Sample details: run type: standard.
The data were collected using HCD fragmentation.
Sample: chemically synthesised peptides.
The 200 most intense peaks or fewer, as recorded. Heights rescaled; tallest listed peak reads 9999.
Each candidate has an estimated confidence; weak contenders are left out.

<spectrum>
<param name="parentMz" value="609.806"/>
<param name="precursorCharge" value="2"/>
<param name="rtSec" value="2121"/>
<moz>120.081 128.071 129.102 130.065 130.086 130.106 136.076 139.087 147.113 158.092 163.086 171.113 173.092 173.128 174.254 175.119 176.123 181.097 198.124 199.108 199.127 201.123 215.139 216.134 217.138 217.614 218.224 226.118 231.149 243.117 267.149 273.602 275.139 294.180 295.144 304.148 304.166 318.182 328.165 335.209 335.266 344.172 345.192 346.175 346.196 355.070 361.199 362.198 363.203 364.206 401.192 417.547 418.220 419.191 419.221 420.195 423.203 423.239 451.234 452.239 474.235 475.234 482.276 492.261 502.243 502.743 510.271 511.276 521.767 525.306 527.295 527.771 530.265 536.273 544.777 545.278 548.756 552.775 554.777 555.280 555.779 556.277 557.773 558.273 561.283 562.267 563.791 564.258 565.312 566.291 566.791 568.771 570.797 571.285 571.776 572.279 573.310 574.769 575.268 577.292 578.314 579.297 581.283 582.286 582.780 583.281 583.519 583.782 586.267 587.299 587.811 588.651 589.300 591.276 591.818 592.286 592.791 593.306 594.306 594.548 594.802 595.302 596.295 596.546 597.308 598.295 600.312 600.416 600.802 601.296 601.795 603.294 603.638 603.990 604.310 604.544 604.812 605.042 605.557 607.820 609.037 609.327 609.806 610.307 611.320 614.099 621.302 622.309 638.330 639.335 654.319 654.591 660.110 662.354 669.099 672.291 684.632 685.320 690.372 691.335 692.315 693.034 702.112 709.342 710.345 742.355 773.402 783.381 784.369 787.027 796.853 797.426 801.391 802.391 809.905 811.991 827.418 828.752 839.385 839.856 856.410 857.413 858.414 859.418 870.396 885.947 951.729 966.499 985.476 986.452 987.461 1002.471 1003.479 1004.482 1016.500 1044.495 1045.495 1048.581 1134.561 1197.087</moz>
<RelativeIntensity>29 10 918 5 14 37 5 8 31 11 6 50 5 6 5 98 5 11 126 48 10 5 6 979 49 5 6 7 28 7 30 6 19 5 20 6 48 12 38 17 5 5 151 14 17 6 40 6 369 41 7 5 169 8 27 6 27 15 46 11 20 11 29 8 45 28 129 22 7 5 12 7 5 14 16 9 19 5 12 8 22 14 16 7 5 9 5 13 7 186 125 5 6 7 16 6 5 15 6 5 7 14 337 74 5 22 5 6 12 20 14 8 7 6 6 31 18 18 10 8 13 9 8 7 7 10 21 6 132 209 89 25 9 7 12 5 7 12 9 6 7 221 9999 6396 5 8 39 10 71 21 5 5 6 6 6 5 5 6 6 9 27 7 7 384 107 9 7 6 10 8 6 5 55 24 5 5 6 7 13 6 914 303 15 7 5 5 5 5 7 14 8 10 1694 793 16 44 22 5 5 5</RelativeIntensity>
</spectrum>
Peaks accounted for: prec++ (609.81), prec++ isotope (610.31), y7 (1003.48), b2 (216.13), y6 (856.41), y7 isotope (1004.48), y5 (709.34), b3 (363.20), y4 (581.28), y6 isotope (857.41), prec-NH3++ (601.30), y8++ (566.29), y3 (418.22), b3-H2O (345.19), prec-H2O++ (600.80), b4 (510.27), b2-H2O (198.12), y8++ isotope (566.79), y5 isotope (710.35), y1 (175.12), prec-NH3++ isotope (601.80), y4 isotope (582.29), b5 (638.33), b6 (801.39), b2 isotope (217.14), b2-NH3 (199.11), y7++ (502.24), b8 (1044.50), b3 isotope (364.21), y2 (361.20), b5-NH3 (621.30), int FF-CO (267.15), Imm-F (120.08), a4 (482.28), y7++ isotope (502.74), int FFQ (423.20), y3 isotope (419.22), y5-NH3 (692.32), b6 isotope (802.39), b4 isotope (511.28), b8 isotope (1045.50), b5 isotope (639.34), int FF (295.14), b3-H2O isotope (346.20), a3 (335.21), a8 (1016.50), y8-NH3++ (557.77), y6 2nd isotope (858.41), int KFF (423.24), y7-NH3 (986.45), b3-NH3 (346.18), y4-NH3 (564.26), y6-NH3 (839.39), int FFQY (586.27), y1-NH3 (158.09), b2-H2O isotope (199.13), b5-NH3 isotope (622.31), b6-NH3 (784.37), y7-NH3 isotope (987.46), b4-H2O (492.26), y8-NH3++ isotope (558.27), a6 (773.40), y6 3rd isotope (859.42), b6-H2O (783.38), Imm-Y (136.08), y2-NH3 (344.17), y1 isotope (176.12)
Matches: {"SKFFQYGWR": 0.99}
Theoretical neutral mass: 1217.5982 Da; Stretches of unproven order: none